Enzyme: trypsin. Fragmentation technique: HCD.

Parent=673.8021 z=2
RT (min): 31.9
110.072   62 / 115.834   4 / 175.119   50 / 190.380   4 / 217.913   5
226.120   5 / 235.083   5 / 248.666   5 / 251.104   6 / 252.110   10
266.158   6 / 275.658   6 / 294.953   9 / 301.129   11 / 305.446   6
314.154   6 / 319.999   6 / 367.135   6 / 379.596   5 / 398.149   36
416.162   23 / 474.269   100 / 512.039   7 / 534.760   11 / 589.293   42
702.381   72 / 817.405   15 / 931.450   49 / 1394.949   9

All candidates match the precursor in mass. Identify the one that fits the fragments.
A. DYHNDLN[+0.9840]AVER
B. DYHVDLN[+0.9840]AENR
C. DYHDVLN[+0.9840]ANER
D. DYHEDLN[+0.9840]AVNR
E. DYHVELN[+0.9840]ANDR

Choose A, DYHNDLN[+0.9840]AVER.

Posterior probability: 99%
Annotated peaks:
imm. H 110.072
y1 175.119
a2 251.104
HN internal 252.110
YH internal 301.129
HND internal 367.135
b3-H2O 398.149
b3 416.162
y4 474.269
y9++ 534.760
y5 589.293
y6 702.381
y7 817.405
y8 931.450